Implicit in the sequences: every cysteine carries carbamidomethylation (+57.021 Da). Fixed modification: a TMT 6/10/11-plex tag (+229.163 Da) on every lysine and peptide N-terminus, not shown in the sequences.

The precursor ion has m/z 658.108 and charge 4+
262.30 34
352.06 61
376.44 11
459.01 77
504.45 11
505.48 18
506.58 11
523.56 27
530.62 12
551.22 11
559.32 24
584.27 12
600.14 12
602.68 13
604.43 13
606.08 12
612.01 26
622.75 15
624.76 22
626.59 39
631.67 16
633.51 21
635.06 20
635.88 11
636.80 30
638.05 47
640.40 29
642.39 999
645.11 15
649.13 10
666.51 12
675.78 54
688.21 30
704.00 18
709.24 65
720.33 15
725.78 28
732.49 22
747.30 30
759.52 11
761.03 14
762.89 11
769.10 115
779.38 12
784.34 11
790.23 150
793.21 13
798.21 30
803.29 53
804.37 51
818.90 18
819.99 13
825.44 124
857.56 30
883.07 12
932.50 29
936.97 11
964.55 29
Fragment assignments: 262.30 -> y2, 732.49 -> y6, 857.56 -> y12^2, 964.55 -> y14^2, 459.01 -> b4^2, 640.40 -> b7^2, 790.23 -> b14^3
Shortlist:
* KDVDEAYM(ox)NKVELESR (confidence 0.99)
Mods: oxidation on M8
Monoisotopic mass: 2628.4038 Da
Intensity explained: 14%
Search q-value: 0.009
Protein: Keratin, type II cytoskeletal 8 (KRT8, P05787)
Position in protein: 198-213
Neutral mass: 2628.403 Da
Stretches of unproven order: K1-D2, V3-D4, E5-Y7, M8-K10, V11-E14, S15-R16

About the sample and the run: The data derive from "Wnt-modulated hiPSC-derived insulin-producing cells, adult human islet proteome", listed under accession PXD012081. Organism of origin: Homo sapiens. Recorded for this sample: run type: fraction series; material: hiPSC-derived pancreatic endocrine cells and adult pancreatic islets (mixed in TMT pool); extract: basic pH reversed-phase peptide fraction. Digestion: trypsin. Instrument and fragmentation method: Orbitrap Fusion, CID. Fragment tolerance: 0.5 m/z.